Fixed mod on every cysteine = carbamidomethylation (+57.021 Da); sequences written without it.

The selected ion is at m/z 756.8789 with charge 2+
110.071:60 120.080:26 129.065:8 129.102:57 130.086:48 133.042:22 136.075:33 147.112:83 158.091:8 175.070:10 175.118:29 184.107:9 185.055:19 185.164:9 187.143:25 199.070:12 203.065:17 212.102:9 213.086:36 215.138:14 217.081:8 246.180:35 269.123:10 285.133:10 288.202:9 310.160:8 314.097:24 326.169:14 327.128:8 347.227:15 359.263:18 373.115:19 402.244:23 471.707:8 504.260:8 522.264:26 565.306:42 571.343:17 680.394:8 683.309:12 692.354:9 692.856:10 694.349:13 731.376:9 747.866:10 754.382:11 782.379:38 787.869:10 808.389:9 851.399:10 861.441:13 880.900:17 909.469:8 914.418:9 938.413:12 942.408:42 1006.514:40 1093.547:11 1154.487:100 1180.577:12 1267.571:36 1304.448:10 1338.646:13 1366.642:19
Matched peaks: y1 (147.112); y2 (246.180); y3 (359.263); y5 (571.343); y6 (731.376); y11^2 (692.354); b5 (683.309); b6 (782.379); b7 (942.408); b7^2 (471.707); b9 (1154.487); b10 (1267.571); b11 (1366.642); y1-H2O (129.102); y1-NH3 (130.086); b2-NH3 (269.123); a6 (754.382); a7 (914.418); a11 (1338.646); precursor-H2O^2 (747.866); int PD (213.086); int PDL (326.169); int CPD (373.115); imm(F) (120.080); imm(C(cam)) (133.042); imm(Y) (136.075); y11^2 iso1 (692.856)
Candidate: ERFSYVCPDLVK
Reliability: 99%
Modified residues: only the fixed ones | Calculated mass: 1511.7443 Da | Mass error: -0.7 ppm | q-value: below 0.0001 | Precursor neutral mass: 1511.743 Da | Residues the ladder does not order: R2-Y5, P8-D9

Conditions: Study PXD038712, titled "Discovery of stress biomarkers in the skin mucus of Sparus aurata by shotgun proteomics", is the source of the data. Organism: Sparus aurata. Sample details: material: skin mucus; treatment: hypoxia. Cleaved with trypsin. Note that the instrument was Q Exactive.